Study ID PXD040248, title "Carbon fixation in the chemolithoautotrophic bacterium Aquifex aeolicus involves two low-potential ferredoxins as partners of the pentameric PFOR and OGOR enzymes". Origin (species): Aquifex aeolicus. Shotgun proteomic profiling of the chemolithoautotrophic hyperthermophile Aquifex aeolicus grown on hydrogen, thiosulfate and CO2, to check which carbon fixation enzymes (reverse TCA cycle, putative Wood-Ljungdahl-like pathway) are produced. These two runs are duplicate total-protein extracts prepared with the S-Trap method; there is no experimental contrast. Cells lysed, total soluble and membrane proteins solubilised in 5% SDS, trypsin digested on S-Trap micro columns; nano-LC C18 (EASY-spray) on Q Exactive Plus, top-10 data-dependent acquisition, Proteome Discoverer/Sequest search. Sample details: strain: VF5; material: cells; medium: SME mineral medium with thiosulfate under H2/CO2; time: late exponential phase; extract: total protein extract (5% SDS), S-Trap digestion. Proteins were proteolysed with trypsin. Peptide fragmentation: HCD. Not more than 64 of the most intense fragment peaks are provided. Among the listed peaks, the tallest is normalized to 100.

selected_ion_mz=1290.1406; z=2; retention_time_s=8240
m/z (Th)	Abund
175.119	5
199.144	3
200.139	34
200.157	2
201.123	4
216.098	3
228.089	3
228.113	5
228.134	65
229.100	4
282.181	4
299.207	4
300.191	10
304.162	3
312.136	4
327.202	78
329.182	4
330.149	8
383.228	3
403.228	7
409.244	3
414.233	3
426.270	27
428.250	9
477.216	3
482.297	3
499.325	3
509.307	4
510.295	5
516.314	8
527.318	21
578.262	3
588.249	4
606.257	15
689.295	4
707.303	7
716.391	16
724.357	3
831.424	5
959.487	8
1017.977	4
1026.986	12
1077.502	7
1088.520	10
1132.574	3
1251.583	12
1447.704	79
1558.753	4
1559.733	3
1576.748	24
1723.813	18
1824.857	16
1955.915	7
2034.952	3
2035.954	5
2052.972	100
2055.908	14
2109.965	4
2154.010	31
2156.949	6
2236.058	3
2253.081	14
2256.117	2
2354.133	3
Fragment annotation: y1 = 175.119 | y2 = 304.162 | y3 = 403.228 | y4 = 516.314 | y6 = 716.391 | y7 = 831.424 | y8 = 959.487 | y9 = 1088.520 | y10 = 1251.583 | y12 = 1447.704 | y12^2 = 724.357 | y13 = 1576.748 | y14 = 1723.813 | y15 = 1824.857 | y16 = 1955.915 | y17 = 2052.972 | y17^2 = 1026.986 | y18 = 2154.010 | y18^2 = 1077.502 | y19 = 2253.081 | b2 = 228.134 | b3 = 327.202 | b4 = 426.270 | b5 = 527.318 | b10 = 1132.574 | y13-NH3 = 1559.733 | y17-H2O = 2034.952 | y17-H2O^2 = 1017.977 | y19-NH3 = 2236.058 | b4-NH3 = 409.244 | b5-H2O = 509.307 | b5-NH3 = 510.295 | a2 = 200.139 | a3 = 299.207 | a5 = 499.325 | internal VV = 199.144 | internal VT = 201.123 | internal PM = 229.100 | internal VVT-H2O = 282.181 | internal VVT = 300.191 | internal TPM-H2O = 312.136 | internal TPM = 330.149 | internal PMTF = 477.216 | internal PMTFE = 606.257 | y17-H2O+i = 2035.954
Ranking:
#1 NIVVTPMTFEPVYEQDAEIVER, near certain, 99%
Modifications: none
Error: +1.6 ppm
Bonds covered: 18 of 21
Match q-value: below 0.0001
Protein match: Probable S-adenosylmethionine synthase (mat, O67275)
Position in protein: 3-24
Neutral mass: 2578.267 Da
Residues whose order the peaks leave open: N1-I2, P11-V12, A17-E18